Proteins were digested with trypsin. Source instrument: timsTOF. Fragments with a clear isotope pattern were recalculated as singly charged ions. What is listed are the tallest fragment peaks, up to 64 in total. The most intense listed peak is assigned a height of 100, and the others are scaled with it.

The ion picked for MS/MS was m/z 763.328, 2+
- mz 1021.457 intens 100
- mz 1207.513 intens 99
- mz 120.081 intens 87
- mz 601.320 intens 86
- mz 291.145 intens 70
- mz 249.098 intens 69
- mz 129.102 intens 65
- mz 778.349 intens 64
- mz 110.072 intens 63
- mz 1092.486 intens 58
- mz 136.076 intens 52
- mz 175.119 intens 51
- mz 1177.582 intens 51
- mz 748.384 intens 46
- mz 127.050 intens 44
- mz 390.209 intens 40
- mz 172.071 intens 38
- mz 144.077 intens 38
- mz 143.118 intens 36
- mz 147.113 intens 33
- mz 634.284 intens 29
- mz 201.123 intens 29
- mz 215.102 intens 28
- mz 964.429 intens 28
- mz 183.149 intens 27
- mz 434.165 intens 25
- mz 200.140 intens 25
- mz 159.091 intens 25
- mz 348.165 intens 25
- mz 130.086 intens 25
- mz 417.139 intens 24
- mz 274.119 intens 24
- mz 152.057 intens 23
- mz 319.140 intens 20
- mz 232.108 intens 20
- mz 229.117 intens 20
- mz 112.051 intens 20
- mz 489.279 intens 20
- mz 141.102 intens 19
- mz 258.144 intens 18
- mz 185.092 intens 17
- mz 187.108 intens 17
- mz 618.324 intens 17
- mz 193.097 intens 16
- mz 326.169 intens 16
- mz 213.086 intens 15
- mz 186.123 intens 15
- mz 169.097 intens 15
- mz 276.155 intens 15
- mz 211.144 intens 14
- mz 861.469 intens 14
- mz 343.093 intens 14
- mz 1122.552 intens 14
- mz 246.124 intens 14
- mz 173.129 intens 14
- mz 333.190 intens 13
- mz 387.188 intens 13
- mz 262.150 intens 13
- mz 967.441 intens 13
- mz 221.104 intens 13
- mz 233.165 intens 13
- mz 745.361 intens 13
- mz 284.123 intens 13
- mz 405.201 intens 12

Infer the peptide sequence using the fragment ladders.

In neutral form, the 2+ precursor at m/z 763.328 has a mass of 1524.641 Da.

The y series goes from the C-terminus, and its starting value is water plus a proton (19.018):
y1 175.119: +156.101 = R
y2 262.150: +87.031 = S
y3 333.190: +71.040 = A
y4 390.209: +57.019 = G
y5 489.279: +99.070 = V
y6 618.324: +129.045 = E
y7 778.349: +160.025 = C(+57.02)
y8 964.429: +186.080 = W
y9 1021.457: +57.028 = G
y10 1092.486: +71.029 = A
y11 1207.513: +115.027 = D
Last y ion to MH+: 318.14 = residues not identified by this step

Start at 1.007 (a proton) and follow the b series from the N-terminus:
b1 172.071: +171.064 = N with the terminal +57.02
b2 319.140: +147.069 = F
b3 434.165: +115.025 = D

The spectrum is assigned to (cam)-NFDAGWC(cam)EVGASR, calculated mass 1524.642 Da.

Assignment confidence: 85%
Labelled peaks: 1021.46 is y9, 1207.51 is y11, 120.08 is imm. F, 291.15 is a2, 778.35 is y7, 1092.49 is y10, 175.12 is y1, 390.21 is y4, 172.07 is b1, 144.08 is a1, 201.12 is internal-EV-CO, 964.43 is y8, 434.17 is b3, 159.09 is imm. W, 417.14 is b3-NH3, 319.14 is b2, 229.12 is internal-EV, 489.28 is y5, 618.32 is y6, 333.19 is y3, 262.15 is y2